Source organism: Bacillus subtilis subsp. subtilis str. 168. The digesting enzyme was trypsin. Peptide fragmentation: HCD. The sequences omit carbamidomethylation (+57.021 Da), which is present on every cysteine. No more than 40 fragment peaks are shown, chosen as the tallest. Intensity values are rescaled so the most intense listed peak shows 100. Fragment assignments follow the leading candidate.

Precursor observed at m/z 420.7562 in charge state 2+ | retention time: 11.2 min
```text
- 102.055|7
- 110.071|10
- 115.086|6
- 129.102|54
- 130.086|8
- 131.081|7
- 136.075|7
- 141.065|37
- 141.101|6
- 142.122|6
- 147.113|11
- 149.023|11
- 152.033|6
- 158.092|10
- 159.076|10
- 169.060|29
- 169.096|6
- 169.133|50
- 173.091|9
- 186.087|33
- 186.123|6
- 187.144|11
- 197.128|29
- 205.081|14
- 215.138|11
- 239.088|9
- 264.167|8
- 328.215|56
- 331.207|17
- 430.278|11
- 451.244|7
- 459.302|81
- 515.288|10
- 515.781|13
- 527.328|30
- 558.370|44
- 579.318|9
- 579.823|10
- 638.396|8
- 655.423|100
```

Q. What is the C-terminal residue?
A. K = lysine.

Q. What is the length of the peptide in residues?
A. The peptide is 8 residues long.

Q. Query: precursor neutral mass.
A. Take the m/z, subtract 1.00728, multiply what remains by 2, and you get 839.498 Da.

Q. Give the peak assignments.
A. y1+ at 147.11, y4+ at 459.30, y5+ at 558.37, y6+ at 655.42, y6++ at 328.22, b2+ at 186.09, y1-H2O+ at 129.10, y1-NH3+ at 130.09, y6-NH3+ at 638.40, b2-NH3+ at 169.06, a2+ at 158.09, internal-PV-CO at 169.13, internal-PV at 197.13

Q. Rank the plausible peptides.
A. ANPVGVRK - 0.98

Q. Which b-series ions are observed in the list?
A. b2.

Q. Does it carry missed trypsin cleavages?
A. 1: after R7.

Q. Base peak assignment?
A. The signal at m/z 655.423 corresponds to y6+, namely the last 6 residues (PVGVRK), charge 1+.